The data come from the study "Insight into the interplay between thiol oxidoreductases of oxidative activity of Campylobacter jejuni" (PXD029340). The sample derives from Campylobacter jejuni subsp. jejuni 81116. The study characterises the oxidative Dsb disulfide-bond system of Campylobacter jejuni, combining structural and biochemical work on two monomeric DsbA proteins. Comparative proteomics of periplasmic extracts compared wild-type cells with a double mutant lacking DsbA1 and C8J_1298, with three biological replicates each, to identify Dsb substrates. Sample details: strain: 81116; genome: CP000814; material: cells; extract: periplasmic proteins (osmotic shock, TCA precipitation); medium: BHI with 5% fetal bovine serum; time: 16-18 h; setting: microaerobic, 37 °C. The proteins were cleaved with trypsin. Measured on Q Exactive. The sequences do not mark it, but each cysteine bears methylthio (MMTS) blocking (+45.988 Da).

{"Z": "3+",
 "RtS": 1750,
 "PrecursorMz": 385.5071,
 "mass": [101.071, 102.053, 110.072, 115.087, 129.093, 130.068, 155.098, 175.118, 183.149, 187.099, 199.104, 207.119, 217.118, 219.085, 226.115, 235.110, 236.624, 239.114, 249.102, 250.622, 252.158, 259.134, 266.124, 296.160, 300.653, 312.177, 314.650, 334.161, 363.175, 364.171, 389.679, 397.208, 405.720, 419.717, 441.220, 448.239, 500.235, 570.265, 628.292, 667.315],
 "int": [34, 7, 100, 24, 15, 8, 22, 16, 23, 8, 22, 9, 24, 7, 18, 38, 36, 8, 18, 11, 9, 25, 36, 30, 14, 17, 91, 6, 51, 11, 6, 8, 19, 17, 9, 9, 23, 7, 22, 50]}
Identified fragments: 110.072 -> imm(H) | 667.315 -> y(5) | 101.071 -> imm(Q) | 312.177 -> y(2) | 175.118 -> y(1) | 441.220 -> y(3) | 570.265 -> y(4) | 334.161 -> y(5)^2 | 389.679 -> y(6)-17^2
Candidates, best first:
  ICPQPEEHR [99%]
Modified residues: only the fixed ones | Formula: C47H75N15O15S2 | Theoretical neutral mass: 1153.5008 Da | Source protein: Alpha-2-macroglobulin (A2M, Q7SIH1) | Protein positions: 690-698 | Measured neutral mass: 1153.499 Da | Order not fixed by the main ion series: I1-Q4